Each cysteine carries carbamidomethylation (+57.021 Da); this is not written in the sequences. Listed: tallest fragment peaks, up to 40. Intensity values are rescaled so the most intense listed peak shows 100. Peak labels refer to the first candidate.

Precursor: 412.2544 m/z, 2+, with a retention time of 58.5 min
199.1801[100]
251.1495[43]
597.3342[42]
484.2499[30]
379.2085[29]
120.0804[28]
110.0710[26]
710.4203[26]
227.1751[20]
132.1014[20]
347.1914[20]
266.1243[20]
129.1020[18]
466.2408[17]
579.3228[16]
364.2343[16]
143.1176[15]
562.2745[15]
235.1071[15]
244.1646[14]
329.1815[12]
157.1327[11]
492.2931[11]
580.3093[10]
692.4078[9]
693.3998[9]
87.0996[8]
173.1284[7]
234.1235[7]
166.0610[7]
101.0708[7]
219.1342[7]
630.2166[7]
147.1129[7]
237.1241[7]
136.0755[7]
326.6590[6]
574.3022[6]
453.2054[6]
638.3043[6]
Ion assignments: 132.1014 [y1]; 219.1342 [y2]; 347.1914 [y3]; 484.2499 [y4]; 597.3342 [y5]; 710.4203 [y6]; 227.1751 [b2]; 692.4078 [b6]; 329.1815 [y3-H2O]; 466.2408 [y4-H2O]; 579.3228 [y5-H2O]; 580.3093 [y5-NH3]; 199.1801 [a2]; 251.1495 [int IH]; 266.1243 [int HQ]; 364.2343 [int LIH]; 379.2085 [int IHQ]; 492.2931 [int LIHQ]; 101.0708 [Q immonium]; 110.0710 [H immonium]
Shortlist:
* LLIHQSL (0.99)
Share of listed intensity explained: 70%
Backbone bonds with an ion: 6 of 6
Precursor neutral mass: 822.494 Da
Specificity: one end was not made by the enzyme

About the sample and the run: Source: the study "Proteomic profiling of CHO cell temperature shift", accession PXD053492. Derived from Cricetulus griseus. Sample details: strain: CHO-K1 (monoclonal antibody producing); material: cells; medium: SFM-II; treatment: 37 °C (no shift). Digested with trypsin. Acquisition details: instrument Orbitrap Eclipse, fragmentation HCD.